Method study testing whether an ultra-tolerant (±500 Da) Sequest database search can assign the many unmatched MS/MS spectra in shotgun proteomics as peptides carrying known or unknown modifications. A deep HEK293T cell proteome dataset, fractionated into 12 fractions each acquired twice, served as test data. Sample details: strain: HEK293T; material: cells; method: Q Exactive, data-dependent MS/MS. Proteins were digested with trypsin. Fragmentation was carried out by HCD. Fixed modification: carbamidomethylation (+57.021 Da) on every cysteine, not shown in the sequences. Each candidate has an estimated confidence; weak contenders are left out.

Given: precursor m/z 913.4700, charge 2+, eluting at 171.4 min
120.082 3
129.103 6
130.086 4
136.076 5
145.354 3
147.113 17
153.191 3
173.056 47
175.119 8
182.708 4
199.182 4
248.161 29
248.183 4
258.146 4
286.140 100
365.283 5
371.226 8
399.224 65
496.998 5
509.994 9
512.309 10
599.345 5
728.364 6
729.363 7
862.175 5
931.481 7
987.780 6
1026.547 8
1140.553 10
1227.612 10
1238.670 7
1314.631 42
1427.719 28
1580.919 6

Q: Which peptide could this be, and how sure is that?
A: [Carbamyl]-ELILSSNIGQHDLDTK, probability 0.99

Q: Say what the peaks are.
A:
147.113 → y1
248.161 → y2
728.364 → y6
1314.631 → y12
1427.719 → y13
173.056 → b1
286.140 → b2
399.224 → b3
512.309 → b4
599.345 → b5
129.103 → y1-H2O
130.086 → y1-NH3
258.146 → a2
371.226 → a3

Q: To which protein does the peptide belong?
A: Translation initiation factor IF-3, mitochondrial (MTIF3, Q9H2K0), residues 160 to 175.

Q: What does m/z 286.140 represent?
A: The peak at m/z 286.140 is assigned to b2, which represents the first 2 residues (EL), charge 1+.

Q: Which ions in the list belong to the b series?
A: b1, b2, b3, b4 and b5.